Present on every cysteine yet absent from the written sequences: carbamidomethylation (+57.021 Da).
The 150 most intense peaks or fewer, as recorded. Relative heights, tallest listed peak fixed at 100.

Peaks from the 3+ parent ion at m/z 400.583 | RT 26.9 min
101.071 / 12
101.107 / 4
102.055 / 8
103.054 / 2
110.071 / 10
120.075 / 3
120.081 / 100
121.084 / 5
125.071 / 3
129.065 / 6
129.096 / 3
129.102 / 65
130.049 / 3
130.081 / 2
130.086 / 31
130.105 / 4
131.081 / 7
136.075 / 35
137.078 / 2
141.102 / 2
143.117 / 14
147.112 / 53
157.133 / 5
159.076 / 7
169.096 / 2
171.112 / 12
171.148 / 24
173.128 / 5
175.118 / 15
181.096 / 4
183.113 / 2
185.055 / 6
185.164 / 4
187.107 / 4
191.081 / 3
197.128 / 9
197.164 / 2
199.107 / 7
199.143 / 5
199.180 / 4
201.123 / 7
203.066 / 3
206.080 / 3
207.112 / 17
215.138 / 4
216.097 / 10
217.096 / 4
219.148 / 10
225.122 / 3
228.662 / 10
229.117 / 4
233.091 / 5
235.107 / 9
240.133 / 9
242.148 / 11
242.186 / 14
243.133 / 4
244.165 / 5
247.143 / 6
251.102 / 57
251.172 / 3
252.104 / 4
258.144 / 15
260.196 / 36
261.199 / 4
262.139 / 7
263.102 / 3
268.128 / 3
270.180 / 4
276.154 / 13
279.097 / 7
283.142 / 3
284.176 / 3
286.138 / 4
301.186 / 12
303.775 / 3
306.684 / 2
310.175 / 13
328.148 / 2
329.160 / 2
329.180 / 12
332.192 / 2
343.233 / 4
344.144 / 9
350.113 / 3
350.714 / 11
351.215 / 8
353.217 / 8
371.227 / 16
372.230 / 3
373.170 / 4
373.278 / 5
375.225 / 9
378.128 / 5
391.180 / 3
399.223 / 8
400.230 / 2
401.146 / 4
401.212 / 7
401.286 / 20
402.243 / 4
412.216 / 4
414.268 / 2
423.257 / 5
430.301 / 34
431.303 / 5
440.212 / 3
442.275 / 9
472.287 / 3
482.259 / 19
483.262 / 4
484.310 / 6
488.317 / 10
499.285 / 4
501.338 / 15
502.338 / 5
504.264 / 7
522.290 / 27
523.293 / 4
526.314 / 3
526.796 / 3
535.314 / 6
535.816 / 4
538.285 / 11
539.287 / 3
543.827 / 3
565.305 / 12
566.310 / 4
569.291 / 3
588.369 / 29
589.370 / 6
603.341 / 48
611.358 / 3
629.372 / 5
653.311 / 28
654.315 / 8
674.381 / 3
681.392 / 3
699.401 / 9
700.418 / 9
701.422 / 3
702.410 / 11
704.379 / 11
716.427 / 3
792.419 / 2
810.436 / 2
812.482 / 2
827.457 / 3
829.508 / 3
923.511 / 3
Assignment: LKELQSAGIIK (99%)
Formula: C54H98N14O16; Theoretical neutral mass: 1198.7285 Da; Bond coverage: 10 of 10; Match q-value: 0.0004; Source protein: Uncharacterized protein LOC116306425 isoform X1 (LOC116306425, A0A6P8IYU9); Position in protein: 758-768; Precursor neutral mass: 1198.727 Da
Ions assigned: 147.112 (y1) | 260.196 (y2) | 373.278 (y3) | 430.301 (y4) | 501.338 (y5) | 251.172 (y5^2+) | 588.369 (y6) | 716.427 (y7) | 829.508 (y8) | 543.827 (y10^2+) | 242.186 (b2) | 371.227 (b3) | 484.310 (b4) | 699.401 (b6) | 827.457 (b8) | 129.102 (y1-H2O) | 130.086 (y1-NH3) | 812.482 (y8-NH3) | 535.314 (y10-NH3^2+) | 353.217 (b3-H2O) | 681.392 (b6-H2O) | 810.436 (b8-NH3) | 923.511 (b9-NH3) | 343.233 (a3) | 216.097 (int SAG) | 242.148 (int AGI) | 329.180 (int LQS) | 499.285 (int KELQ) | 101.071 (Q immonium) | 101.107 (K immonium) | 102.055 (E immonium) | 261.199 (y2 isotope) | 372.230 (b3 isotope) | 431.303 (y4 isotope) | 502.338 (y5 isotope) | 535.816 (y10-NH3^2+ isotope) | 589.370 (y6 isotope)

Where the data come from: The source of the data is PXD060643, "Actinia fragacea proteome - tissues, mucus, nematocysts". The sample material stems from Actinia fragacea. Protease used: trypsin. Acquired on Q Exactive HF with HCD.